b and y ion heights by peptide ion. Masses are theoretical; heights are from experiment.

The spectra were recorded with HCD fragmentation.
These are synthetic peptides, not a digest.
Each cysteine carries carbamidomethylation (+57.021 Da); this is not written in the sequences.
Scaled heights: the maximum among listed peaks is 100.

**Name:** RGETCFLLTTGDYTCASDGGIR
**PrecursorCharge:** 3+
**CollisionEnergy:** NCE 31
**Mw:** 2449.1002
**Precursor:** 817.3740
# Peak m/z  RelativeIntensity  Ion
175.119  30  y(1)+
376.163  11  b(6)++
402.246  62  y(4)+
432.705  20  b(7)++
468.714  9  y(9)++
489.247  16  b(8)++
517.273  25  y(5)+
539.771  12  b(9)++
675.342  49  y(7)+
751.319  64  b(6)+
835.373  76  y(8)+
864.403  100  b(7)+
936.420  86  y(9)+
977.487  86  b(8)+
1078.535  30  b(9)+
1099.484  32  y(10)+
1179.583  11  b(10)+
1214.511  22  y(11)+
1236.604  8  b(11)+
1271.532  57  y(12)+
1351.631  48  b(12)+
1372.580  24  y(13)+
1473.627  20  y(14)+

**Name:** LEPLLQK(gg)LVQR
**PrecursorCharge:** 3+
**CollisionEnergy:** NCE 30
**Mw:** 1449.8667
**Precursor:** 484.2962
# Peak m/z  RelativeIntensity  Ion
175.119  11  y(1)+
201.627  1  y(3)++
243.134  32  b(2)+
303.178  15  y(2)+
379.238  2  y(5)++
402.246  24  y(3)+
443.267  3  y(6)++
499.809  12  y(7)++
515.330  18  y(4)+
556.351  3  y(8)++
604.877  100  y(9)++
694.413  4  b(6)+
757.468  14  y(5)+
885.526  19  y(6)+
998.611  24  y(7)+
1111.695  5  y(8)+

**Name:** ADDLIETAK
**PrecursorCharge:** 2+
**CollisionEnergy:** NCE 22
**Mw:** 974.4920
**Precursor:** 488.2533
# Peak m/z  RelativeIntensity  Ion
147.113  4  y(1)+
187.071  61  b(2)+
218.150  4  y(2)+
302.098  55  b(3)+
319.198  12  y(3)+
395.221  4  y(7)++
415.182  27  b(4)+
448.240  51  y(4)+
452.735  4  y(8)++
528.266  10  b(5)+
561.324  100  y(5)+
657.309  3  b(6)+
674.408  34  y(6)+
758.357  1  b(7)+
789.435  96  y(7)+
904.462  23  y(8)+

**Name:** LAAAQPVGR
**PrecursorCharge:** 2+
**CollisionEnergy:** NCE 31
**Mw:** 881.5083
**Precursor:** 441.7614
# Peak m/z  RelativeIntensity  Ion
175.119  6  y(1)+
185.128  57  b(2)+
214.634  2  y(4)++
232.140  8  y(2)+
256.166  28  b(3)+
314.182  2  y(6)++
327.203  8  b(4)+
331.209  2  y(3)+
428.262  100  y(4)+
455.261  2  b(5)+
556.320  24  y(5)+
627.357  37  y(6)+
698.394  81  y(7)+
769.432  32  y(8)+

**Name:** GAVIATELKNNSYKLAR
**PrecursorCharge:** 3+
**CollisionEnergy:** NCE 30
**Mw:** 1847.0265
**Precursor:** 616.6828
# Peak m/z  RelativeIntensity  Ion
129.066  4  b(2)+
175.119  8  y(1)+
228.134  35  b(3)+
246.156  4  y(2)+
341.218  5  b(4)+
359.240  7  y(3)+
412.255  4  b(5)+
442.266  6  b(9)++
487.335  3  y(4)+
547.309  13  y(9)++
603.851  21  y(10)++
668.373  14  y(11)++
718.896  48  y(12)++
737.430  7  y(6)+
745.404  15  b(14)++
754.415  100  y(13)++
755.430  13  b(8)+
801.946  7  b(15)++
810.957  50  y(14)++
851.473  18  y(7)+
860.491  10  y(15)++
1093.611  9  y(9)+
1206.695  3  y(10)+

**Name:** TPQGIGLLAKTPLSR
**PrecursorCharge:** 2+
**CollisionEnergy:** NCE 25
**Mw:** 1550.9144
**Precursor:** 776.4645
# Peak m/z  RelativeIntensity  Ion
175.119  12  y(1)+
199.108  8  b(2)+
262.151  4  y(2)+
327.166  5  b(3)+
384.188  24  b(4)+
472.288  47  y(4)+
497.272  50  b(5)+
528.332  7  y(10)++
554.293  11  b(6)+
573.336  54  y(5)+
584.874  8  y(11)++
613.385  28  y(12)++
667.377  23  b(7)+
677.414  78  y(13)++
701.430  36  y(6)+
725.941  82  y(14)++
772.468  68  y(7)+
780.461  28  b(8)+
851.499  16  b(9)+
885.552  57  y(8)+
979.594  23  b(10)+
998.636  18  y(9)+
1055.657  100  y(10)+
1080.641  20  b(11)+
1168.741  9  y(11)+
1225.763  27  y(12)+
1290.778  3  b(13)+
1353.821  11  y(13)+
1377.810  5  b(14)+

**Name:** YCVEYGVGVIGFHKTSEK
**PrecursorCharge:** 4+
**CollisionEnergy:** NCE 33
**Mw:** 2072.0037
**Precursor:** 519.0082
# Peak m/z  RelativeIntensity  Ion
147.113  14  y(1)+
276.155  2  y(2)+
324.101  15  b(2)+
349.526  3  y(9)+++
363.187  4  y(3)+
365.198  8  y(6)++
423.170  8  b(3)+
438.732  6  y(7)++
464.235  11  y(4)+
467.243  39  y(8)++
523.785  75  y(9)++
552.212  21  b(4)+
573.319  10  y(10)++
592.330  11  y(5)+
601.830  100  y(11)++
651.364  8  y(12)++
679.875  7  y(13)++
715.276  2  b(5)+
729.389  17  y(6)+
761.407  1  y(14)++
772.297  21  b(6)+
805.395  2  b(14)++
876.457  7  y(7)+
928.387  3  b(8)+
933.479  26  y(8)+
1046.563  10  y(9)+
1202.653  2  y(11)+

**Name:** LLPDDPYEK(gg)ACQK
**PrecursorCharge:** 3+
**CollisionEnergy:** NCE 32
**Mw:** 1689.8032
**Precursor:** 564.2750
# Peak m/z  RelativeIntensity  Ion
147.113  13  y(1)+
227.175  36  b(2)+
275.171  7  y(2)+
374.692  4  y(5)++
435.202  25  y(3)+
506.239  46  y(4)+
520.745  6  y(7)++
569.271  70  y(8)++
626.785  20  y(9)++
684.298  6  y(10)++
732.825  100  y(11)++
748.377  35  y(5)+
877.420  33  y(6)+
1040.483  21  y(7)+
1137.536  77  y(8)+
1252.563  20  y(9)+
1367.590  12  y(10)+

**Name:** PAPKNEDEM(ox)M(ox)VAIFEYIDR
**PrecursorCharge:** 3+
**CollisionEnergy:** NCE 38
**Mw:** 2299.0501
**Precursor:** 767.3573
# Peak m/z  RelativeIntensity  Ion
169.097  58  b(2)+
175.119  78  y(1)+
266.150  2  b(3)+
290.146  12  y(2)+
403.230  14  y(3)+
441.204  9  b(8)++
508.288  2  b(5)+
514.721  27  b(9)++
566.293  55  y(4)+
588.239  11  b(10)++
637.330  6  b(6)+
637.773  1  b(11)++
695.336  31  y(5)+
752.357  12  b(7)+
842.404  99  y(6)+
881.400  14  b(8)+
955.488  72  y(7)+
1026.526  100  y(8)+
1125.594  25  y(9)+

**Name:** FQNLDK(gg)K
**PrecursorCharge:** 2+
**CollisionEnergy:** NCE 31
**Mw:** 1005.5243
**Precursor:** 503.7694
# Peak m/z  RelativeIntensity  Ion
147.113  7  y(1)+
276.134  41  b(2)+
389.251  46  y(2)+
390.177  5  b(3)+
430.235  3  y(6)++
504.278  73  y(3)+
617.362  23  y(4)+
731.405  100  y(5)+
859.463  7  y(6)+

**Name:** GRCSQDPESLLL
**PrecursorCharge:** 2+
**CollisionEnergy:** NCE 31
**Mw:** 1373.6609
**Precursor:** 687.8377
# Peak m/z  RelativeIntensity  Ion
132.102  9  y(1)+
214.130  2  b(2)+
245.186  41  y(2)+
352.643  4  b(6)++
401.169  6  b(7)++
465.690  18  b(8)++
509.206  33  b(9)++
565.748  37  b(10)++
589.251  14  b(5)+
622.290  13  b(11)++
671.397  4  y(6)+
704.278  100  b(6)+
801.331  4  b(7)+
930.373  23  b(8)+
1017.405  43  b(9)+
1130.490  93  b(10)+
1243.574  9  b(11)+